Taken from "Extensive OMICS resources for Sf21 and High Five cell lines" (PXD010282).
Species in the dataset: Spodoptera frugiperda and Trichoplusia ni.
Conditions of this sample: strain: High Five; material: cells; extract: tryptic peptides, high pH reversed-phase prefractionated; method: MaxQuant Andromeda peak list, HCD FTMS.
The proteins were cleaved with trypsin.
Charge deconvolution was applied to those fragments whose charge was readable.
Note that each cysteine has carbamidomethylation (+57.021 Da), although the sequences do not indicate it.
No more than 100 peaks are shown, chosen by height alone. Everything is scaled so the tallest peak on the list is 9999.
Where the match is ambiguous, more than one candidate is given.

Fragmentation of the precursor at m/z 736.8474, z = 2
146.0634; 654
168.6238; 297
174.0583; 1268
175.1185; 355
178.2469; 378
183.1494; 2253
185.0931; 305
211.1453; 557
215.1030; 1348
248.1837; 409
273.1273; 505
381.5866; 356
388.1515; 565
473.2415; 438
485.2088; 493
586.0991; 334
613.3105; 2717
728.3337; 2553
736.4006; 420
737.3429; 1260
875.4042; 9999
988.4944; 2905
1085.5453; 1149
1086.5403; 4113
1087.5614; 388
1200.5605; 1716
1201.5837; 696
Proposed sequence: [Acetyl]-MVDPIFDYQFR, probability 99%
PTMs: acetylation on the N-terminus
Molecular formula: C69H97N15O19S
Precursor error: -0.2 ppm
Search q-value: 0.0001
Observed mass: 1471.680 Da
Residues whose order the peaks leave open: Y8-F10
Marked peaks:
m/z 175.1185: y1+
m/z 613.3105: y4+
m/z 728.3337: y5+
m/z 875.4042: y6+
m/z 988.4944: y7+
m/z 1085.5453: y8+
m/z 1200.5605: y9+
m/z 174.0583: b1+
m/z 273.1273: b2+
m/z 388.1515: b3+
m/z 485.2088: b4+
m/z 146.0634: a1+
m/z 183.1494: int. PI-CO
m/z 211.1453: int. PI
m/z 215.1030: int. VD
m/z 473.2415: int. DPIF